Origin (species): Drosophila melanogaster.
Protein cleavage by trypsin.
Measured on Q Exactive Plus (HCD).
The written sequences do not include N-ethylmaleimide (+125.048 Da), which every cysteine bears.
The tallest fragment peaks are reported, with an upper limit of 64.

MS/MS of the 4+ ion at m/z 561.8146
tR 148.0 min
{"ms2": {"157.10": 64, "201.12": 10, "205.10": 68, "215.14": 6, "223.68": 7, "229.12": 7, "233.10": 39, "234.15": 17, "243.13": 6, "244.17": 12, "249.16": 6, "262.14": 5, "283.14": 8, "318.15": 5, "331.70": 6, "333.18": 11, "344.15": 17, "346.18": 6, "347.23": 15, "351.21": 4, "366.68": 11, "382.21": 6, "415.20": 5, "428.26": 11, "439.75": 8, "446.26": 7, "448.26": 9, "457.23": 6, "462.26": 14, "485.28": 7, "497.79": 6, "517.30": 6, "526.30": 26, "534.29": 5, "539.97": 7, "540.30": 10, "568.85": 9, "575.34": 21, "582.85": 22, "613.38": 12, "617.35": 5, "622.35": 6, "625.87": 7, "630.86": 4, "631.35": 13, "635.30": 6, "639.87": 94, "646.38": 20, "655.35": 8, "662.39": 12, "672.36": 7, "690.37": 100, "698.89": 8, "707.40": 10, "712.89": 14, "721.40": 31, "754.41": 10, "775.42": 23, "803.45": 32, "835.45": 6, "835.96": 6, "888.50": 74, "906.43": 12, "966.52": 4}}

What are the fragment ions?
690.37 → y6
639.87 → b13 2+
157.10 → int. VG
803.45 → y7
721.40 → b14 2+
526.30 → b11 2+
582.85 → b12 2+
575.34 → y5
344.15 → int. DLD
234.15 → y2
347.23 → y3
462.26 → y4
712.89 → b14-NH3 2+
631.35 → b13-NH3 2+
613.38 → b6
428.26 → b4
201.12 → int. LS
448.26 → b9 2+
439.75 → b9-NH3 2+
283.14 → int. PGQ
229.12 → int. LD
485.28 → b5
672.36 → y6-H2O
835.96 → b16 2+ iso1
497.79 → b10 2+
517.30 → b11-H2O 2+
457.23 → int. LDLD
215.14 → int. TI
835.45 → b16 2+
382.21 → int. PGQV
630.86 → b13-H2O 2+
966.52 → y8
351.21 → b11 3+

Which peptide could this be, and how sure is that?
#1 RGTIGKPGQVGINYLDLDLSK (prob. 0.99)

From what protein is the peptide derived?
Protein argonaute-2 (AGO2, Q9VUQ5), residues 407 to 427 (not unique: other genes encoding it, 1).